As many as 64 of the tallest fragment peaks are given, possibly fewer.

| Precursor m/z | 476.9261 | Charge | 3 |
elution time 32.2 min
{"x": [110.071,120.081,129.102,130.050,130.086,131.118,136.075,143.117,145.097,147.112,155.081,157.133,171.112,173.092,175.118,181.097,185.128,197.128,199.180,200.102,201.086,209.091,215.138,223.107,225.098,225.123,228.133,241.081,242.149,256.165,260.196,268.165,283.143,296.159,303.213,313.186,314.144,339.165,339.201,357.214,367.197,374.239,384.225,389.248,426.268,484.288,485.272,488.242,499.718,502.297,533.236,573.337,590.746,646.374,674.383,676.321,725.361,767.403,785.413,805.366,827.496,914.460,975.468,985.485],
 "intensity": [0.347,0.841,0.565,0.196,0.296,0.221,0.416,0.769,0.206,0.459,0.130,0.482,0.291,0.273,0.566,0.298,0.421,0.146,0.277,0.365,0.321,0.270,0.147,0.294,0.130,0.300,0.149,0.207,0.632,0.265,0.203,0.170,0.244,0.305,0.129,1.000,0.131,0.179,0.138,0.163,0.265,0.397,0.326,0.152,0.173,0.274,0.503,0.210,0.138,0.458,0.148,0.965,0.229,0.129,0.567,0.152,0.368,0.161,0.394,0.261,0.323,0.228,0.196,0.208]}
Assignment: IQALAEETAQNLK
Estimated probability: 99%
Mods: none
Chemical formula: C61H105N17O22
Theoretical neutral mass: 1427.7620 Da
Matched intensity: 44%
Bonds covered: 9 of 12
Protein: Exocyst complex component 8 (EXOC8, Q8IYI6)
Neutral mass: 1427.756 Da
Order not shown by the fragments: I1-Q2, A5-E7
Fragment annotation: 147.112 y(1) | 260.196 y(2) | 374.239 y(3) | 502.297 y(4) | 573.337 y(5) | 674.383 y(6) | 242.149 b(2) | 313.186 b(3) | 426.268 b(4) | 129.102 y(1)-H2O | 130.086 y(1)-NH3 | 357.214 y(3)-NH3 | 484.288 y(4)-H2O | 485.272 y(4)-NH3 | 785.413 y(7)-H2O | 914.460 y(8)-H2O | 985.485 y(9)-H2O | 225.123 b(2)-NH3 | 296.159 b(3)-NH3 | 256.165 int. ALA | 314.144 int. AQN | 384.225 int. QALA

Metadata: Source species: Homo sapiens. The protease here was trypsin. Fragmentation was carried out by HCD.